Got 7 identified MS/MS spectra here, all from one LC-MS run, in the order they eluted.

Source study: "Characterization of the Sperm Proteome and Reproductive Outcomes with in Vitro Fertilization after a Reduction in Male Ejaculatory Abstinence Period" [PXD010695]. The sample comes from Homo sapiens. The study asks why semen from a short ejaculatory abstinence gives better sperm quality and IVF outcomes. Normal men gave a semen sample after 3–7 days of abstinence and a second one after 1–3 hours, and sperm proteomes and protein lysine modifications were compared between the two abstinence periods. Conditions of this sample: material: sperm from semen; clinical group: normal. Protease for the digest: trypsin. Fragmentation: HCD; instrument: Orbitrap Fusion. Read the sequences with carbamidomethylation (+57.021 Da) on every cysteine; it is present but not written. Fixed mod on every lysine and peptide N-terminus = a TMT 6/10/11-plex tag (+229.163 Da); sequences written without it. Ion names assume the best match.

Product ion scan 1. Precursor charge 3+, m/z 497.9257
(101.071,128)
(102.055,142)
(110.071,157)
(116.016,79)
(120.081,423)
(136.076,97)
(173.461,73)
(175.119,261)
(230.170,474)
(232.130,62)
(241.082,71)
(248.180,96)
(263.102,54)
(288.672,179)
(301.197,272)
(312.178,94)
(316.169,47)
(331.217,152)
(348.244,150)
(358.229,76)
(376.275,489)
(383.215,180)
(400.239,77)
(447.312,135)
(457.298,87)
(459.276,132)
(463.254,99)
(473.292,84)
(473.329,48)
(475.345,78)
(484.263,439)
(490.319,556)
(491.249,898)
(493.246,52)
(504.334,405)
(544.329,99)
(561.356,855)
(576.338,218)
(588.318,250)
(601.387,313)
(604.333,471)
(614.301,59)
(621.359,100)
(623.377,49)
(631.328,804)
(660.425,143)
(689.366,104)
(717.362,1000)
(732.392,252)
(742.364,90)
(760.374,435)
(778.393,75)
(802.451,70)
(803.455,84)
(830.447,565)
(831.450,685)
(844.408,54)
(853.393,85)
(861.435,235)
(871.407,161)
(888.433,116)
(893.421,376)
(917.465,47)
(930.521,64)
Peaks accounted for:
175.12  y1
312.18  y2
383.22  y3
484.26  y4
631.33  y5
316.17  y5^2
760.37  y6
888.43  y7
331.22  b1
491.25  b2
604.33  b3
732.39  b4
861.44  b5
614.30  y5-NH3
742.36  y6-H2O
871.41  y7-NH3
844.41  b5-NH3
463.25  a2
576.34  a3
101.07  Imm-Q
102.06  Imm-E
110.07  Imm-H
120.08  Imm-F
230.17  whole tag
ID: TCIQEFTAHR
Assignment confidence: 99%
Not ruled out: none in contention
Molecular formula: C61[13C]4H103N18[15N]O19S | Bond coverage: 9 of 9 | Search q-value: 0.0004 | Measured neutral mass: 1490.755 Da
Likely also present: TQGDFDPGAK, charge 3, m/z 498.61; its peaks: y1 376.28, y2 447.31, b2 459.28, y3 504.33, y4 601.39, b5 778.39, b6 893.42

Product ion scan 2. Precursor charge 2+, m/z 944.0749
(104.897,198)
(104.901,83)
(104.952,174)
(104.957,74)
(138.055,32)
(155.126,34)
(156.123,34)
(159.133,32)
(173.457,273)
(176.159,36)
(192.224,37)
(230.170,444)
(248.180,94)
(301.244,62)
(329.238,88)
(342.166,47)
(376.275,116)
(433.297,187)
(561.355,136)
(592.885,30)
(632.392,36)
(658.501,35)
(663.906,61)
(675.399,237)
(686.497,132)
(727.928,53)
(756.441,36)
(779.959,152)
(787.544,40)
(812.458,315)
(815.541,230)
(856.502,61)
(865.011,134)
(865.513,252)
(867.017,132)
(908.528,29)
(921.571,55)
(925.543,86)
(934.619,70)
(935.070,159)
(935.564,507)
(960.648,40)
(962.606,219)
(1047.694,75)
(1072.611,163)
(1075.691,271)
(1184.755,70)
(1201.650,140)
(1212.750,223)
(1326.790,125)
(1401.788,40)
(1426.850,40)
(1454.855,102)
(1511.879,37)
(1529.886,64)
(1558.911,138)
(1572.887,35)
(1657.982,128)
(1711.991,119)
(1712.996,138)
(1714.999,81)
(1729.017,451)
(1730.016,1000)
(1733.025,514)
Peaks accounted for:
376.28  y1
433.30  y2
561.36  y3
675.40  y4
812.46  y5
925.54  y6
1072.61  y7
1201.65  y8
1558.91  y9
779.96  y9^2
329.24  b1
686.50  b2
815.54  b3
962.61  b4
1075.69  b5
1212.75  b6
1326.79  b7
663.91  b7^2
1454.86  b8
727.93  b8^2
1511.88  b9
756.44  b9^2
301.24  a1
658.50  a2
787.54  a3
934.62  a4
1047.69  a5
1184.76  a6
1426.85  a8
935.07  prec-H2O^2
935.56  prec-NH3^2
230.17  whole tag
ID: VKEFLHNQGK
Assignment confidence: 99%
Not ruled out: none in contention
Molecular formula: C78[13C]12H146N19[15N]3O21 | Bond coverage: 9 of 9 | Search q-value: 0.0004 | Measured neutral mass: 1886.135 Da

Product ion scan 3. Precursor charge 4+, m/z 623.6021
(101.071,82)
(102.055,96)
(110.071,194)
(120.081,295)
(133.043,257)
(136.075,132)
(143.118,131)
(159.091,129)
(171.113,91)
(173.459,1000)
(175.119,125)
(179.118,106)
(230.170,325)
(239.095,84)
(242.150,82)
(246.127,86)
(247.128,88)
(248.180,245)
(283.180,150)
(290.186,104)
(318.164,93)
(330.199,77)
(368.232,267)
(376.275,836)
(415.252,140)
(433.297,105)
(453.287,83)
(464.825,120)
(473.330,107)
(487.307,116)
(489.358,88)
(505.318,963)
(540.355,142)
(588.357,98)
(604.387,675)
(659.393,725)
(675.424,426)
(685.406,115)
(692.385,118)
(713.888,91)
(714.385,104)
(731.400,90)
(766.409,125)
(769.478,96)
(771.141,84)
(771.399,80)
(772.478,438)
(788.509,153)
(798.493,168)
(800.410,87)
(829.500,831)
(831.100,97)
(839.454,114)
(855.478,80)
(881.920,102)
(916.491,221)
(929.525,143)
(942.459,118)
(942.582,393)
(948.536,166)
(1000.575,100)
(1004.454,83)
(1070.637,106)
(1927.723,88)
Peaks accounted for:
376.28  y1
505.32  y2
604.39  y3
675.42  y4
788.51  y5
948.54  y6
487.31  b3
588.36  b4
659.39  b5
772.48  b6
829.50  b7
942.58  b8
1070.64  b9
766.41  y12-H2O^2
143.12  int. IG-CO
171.11  int. IG
242.15  int. IQ
101.07  Imm-Q
102.06  Imm-E
133.04  Imm-C(cam)
230.17  whole tag
ID: LGSTAIGIQTSEGVCLAVEK
Assignment confidence: 99%
Not ruled out: none in contention
Molecular formula: C102[13C]8H189N25[15N]2O35S | Bond coverage: 13 of 19 | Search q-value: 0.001 | Measured neutral mass: 2490.379 Da

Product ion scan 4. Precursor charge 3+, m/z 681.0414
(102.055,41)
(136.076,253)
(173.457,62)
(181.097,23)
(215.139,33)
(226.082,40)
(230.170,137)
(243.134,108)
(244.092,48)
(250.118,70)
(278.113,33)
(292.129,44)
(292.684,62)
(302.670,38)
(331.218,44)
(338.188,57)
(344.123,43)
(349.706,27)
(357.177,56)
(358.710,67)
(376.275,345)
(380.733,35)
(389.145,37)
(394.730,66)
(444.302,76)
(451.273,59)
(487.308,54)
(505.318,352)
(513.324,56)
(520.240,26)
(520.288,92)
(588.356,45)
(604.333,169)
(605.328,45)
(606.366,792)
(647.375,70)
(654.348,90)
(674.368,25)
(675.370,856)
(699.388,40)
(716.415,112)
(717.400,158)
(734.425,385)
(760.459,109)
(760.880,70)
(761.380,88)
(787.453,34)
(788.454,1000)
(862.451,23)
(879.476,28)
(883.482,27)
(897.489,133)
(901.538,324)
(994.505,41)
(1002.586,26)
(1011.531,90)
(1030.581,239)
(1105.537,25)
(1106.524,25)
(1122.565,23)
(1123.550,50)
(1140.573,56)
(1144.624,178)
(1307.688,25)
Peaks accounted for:
376.28  y1
505.32  y2
606.37  y3
734.43  y4
897.49  y5
1011.53  y6
1140.57  y7
331.22  b1
444.30  b2
604.33  b3
675.37  b4
788.45  b5
901.54  b6
1030.58  b7
1144.62  b8
1307.69  b9
487.31  y2-H2O
588.36  y3-H2O
716.42  y4-H2O
717.40  y4-NH3
358.71  y4-H2O^2
879.48  y5-H2O
994.51  y6-NH3
1122.57  y7-H2O
1123.55  y7-NH3
647.38  a4
760.46  a5
1002.59  a7
215.14  int. LE-CO
226.08  int. EN-H2O
243.13  int. LE
244.09  int. EN
250.12  int. NY-CO
278.11  int. NY
292.13  int. YQ
357.18  int. LEN
520.24  int. LENY
102.06  Imm-E
136.08  Imm-Y
230.17  whole tag
ID: TICAILENYQTEK
Assignment confidence: 99%
Not ruled out: none in contention
Molecular formula: C84[13C]8H151N19[15N]2O28S | Bond coverage: 12 of 12 | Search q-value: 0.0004 | Measured neutral mass: 2040.102 Da

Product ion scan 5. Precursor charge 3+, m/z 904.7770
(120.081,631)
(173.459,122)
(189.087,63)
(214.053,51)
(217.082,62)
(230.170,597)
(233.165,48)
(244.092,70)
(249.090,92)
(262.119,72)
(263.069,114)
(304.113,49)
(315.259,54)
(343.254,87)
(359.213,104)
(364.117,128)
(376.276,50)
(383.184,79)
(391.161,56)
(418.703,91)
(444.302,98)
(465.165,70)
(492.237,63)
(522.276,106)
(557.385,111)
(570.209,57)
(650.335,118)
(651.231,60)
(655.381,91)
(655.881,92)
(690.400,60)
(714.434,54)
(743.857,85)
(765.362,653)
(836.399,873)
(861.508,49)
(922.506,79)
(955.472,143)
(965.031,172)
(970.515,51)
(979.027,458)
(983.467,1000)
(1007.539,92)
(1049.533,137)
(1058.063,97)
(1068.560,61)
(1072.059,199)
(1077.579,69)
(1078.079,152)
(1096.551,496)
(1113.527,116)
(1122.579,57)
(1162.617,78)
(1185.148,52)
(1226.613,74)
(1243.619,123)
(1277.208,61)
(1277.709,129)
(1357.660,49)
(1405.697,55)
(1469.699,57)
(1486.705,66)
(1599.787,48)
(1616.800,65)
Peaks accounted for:
570.21  y5
1113.53  y8
1226.61  y9
1469.70  y11
359.21  b1
522.28  b2
650.34  b3
765.36  b4
836.40  b5
983.47  b6
1096.55  b7
1243.62  b8
1357.66  b9
1486.71  b10
1599.79  b11
979.03  b12^2
1007.54  b13^2
1072.06  b14^2
1122.58  b15^2
189.09  y2-H2O
304.11  y3-H2O
1049.53  y8-CH4SO
1162.62  y9-CH4SO
1405.70  y11-CH4SO
970.52  b12-NH3^2
955.47  a6
1068.56  a7
217.08  int. DT
244.09  int. QD
249.09  int. TM(+15.99)
262.12  int. FN
263.07  int. M(+15.99)D
364.12  int. TM(+15.99)D
391.16  int. FNE
465.17  int. TM(+15.99)DT
714.43  int. NELK
120.08  Imm-F
230.17  whole tag
ID: EYQDAFLFNELKGETM(+15.99)DTS
Assignment confidence: 99%
Not ruled out: none in contention
Molecular formula: C114[13C]8H184N24[15N]2O41S | Bond coverage: 15 of 18 | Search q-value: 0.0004 | Measured neutral mass: 2711.309 Da

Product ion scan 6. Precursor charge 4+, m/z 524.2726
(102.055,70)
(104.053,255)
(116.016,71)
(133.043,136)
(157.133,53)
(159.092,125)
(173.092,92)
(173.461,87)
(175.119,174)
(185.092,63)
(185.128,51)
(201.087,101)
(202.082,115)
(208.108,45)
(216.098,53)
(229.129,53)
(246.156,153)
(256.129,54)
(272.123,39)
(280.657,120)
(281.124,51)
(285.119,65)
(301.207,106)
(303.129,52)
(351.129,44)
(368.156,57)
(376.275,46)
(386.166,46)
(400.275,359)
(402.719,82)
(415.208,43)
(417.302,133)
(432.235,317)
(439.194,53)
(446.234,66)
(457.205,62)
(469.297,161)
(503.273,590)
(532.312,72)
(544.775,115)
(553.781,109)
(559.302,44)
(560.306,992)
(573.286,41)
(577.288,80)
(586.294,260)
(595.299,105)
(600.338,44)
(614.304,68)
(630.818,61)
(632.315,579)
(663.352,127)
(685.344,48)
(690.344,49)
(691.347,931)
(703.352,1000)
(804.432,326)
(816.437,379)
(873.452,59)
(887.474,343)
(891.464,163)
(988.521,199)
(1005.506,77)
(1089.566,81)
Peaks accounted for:
175.12  y1
246.16  y2
432.24  y3
503.27  y4
632.32  y5
703.35  y6
816.44  y7
887.47  y8
988.52  y9
1089.57  y10
301.21  b1
400.28  b2
560.31  b3
691.35  b4
804.43  b5
891.46  b6
1005.51  b7
229.13  y2-NH3
415.21  y3-NH3
208.11  y3-NH3^2
614.30  y5-H2O
685.34  y6-H2O
873.45  b6-H2O
532.31  a3
663.35  a4
157.13  int. AI-CO
173.09  int. TA
185.13  int. AI
201.09  int. AE
202.08  int. SN
216.10  int. NT
272.12  int. AEA
285.12  int. SNT-H2O
303.13  int. SNT
102.06  Imm-E
104.05  Imm-M
133.04  Imm-C(cam)
159.09  Imm-W
ID: AVCMLSNTTAIAEAWAR
Assignment confidence: 99%
Not ruled out: none in contention
Molecular formula: C87[13C]4H149N24[15N]O27S2 | Bond coverage: 16 of 16 | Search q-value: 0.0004 | Measured neutral mass: 2093.061 Da

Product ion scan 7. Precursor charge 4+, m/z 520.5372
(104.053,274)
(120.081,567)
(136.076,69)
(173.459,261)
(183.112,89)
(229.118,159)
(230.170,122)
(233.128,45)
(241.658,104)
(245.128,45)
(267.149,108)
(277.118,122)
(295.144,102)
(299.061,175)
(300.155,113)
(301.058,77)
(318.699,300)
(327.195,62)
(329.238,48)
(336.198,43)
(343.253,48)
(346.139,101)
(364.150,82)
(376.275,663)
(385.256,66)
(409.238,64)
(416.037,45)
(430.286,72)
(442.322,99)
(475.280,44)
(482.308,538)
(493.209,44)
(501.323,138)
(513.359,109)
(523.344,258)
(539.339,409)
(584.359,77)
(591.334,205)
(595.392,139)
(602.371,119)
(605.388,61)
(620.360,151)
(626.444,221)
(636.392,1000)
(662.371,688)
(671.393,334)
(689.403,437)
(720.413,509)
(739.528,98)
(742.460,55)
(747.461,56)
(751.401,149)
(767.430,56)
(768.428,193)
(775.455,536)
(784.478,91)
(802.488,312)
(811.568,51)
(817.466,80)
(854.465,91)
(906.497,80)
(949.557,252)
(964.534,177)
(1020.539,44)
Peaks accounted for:
376.28  y1
539.34  y2
636.39  y3
318.70  y3^2
767.43  y4
854.47  y5
343.25  b1
430.29  b2
501.32  b3
602.37  b4
689.40  b5
802.49  b6
949.56  b7
584.36  b4-H2O
671.39  b5-H2O
784.48  b6-H2O
267.15  int. FF-CO
277.12  int. FE
295.14  int. FF
346.14  int. FES-H2O
364.15  int. FES
104.05  Imm-M
120.08  Imm-F
136.08  Imm-Y
230.17  whole tag
ID: ISATSIFFESMPYK
Assignment confidence: 99%
Not ruled out: none in contention
Molecular formula: C92[13C]8H153N17[15N]2O26S | Bond coverage: 12 of 13 | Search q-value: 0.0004 | Measured neutral mass: 2078.120 Da